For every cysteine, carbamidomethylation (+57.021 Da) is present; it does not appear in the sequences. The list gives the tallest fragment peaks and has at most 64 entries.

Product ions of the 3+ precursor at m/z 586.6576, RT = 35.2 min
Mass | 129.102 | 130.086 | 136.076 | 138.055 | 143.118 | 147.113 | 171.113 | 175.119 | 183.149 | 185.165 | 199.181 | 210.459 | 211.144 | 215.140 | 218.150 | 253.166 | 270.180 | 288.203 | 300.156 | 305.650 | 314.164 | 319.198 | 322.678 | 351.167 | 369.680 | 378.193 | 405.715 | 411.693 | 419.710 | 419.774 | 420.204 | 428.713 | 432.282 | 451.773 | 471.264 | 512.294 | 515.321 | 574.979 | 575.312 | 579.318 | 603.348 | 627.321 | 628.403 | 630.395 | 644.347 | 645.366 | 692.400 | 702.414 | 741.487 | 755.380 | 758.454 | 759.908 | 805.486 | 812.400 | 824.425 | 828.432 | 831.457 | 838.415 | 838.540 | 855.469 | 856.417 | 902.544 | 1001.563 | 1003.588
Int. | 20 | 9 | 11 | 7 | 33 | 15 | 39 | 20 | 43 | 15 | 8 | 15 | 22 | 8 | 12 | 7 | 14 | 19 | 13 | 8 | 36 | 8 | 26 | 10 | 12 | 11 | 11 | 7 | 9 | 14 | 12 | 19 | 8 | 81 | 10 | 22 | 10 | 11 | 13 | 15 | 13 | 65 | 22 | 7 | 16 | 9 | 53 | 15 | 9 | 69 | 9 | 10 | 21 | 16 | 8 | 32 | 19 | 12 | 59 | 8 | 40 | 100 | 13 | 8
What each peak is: 147.11 -> y1 +K, 218.15 -> y2 +A, 319.20 -> y3 +T, 432.28 -> y4 +L, 579.32 -> y5 +M(+15.99), 692.40 -> y6 +I, 805.49 -> y7 +I, 902.54 -> y8 +P, 451.77 -> y8++, 1003.59 -> y9 +T, 512.29 -> b5, 627.32 -> b6 +D, 314.16 -> b6++, 755.38 -> b7 +Q, 378.19 -> b7++, 428.71 -> b8++ +T, 129.10 -> y1-H2O, 130.09 -> y1-NH3, 515.32 -> y5-CH4SO, 628.40 -> y6-CH4SO, 741.49 -> y7-CH4SO, 838.54 -> y8-CH4SO, 419.77 -> y8-CH4SO++, 253.17 -> b2-NH3, 305.65 -> b6-NH3++, 369.68 -> b7-NH3++, 838.42 -> b8-H2O, 419.71 -> b8-H2O++, 420.20 -> b8-NH3++, 183.15 -> int. PI-CO, 211.14 -> int. PI, 215.14 -> int. LT, 471.26 -> int. PIIM(+15.99)
Proposed peptide: LRGANDQTPIIM(+15.99)LTAK
Posterior probability: 0.99
Mods: oxidation on M12
Monoisotopic mass: 1756.9506 Da
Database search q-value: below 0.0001
Protein's organism: Cupriavidus necator
Stretches of unproven order: L1-N5

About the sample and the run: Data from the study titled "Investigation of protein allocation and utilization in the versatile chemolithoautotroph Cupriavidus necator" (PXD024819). In terms of species, the sample is from Cupriavidus necator H16. The digesting enzyme was trypsin. The mass spectrometer used was Q Exactive HF, with HCD as the fragmentation method.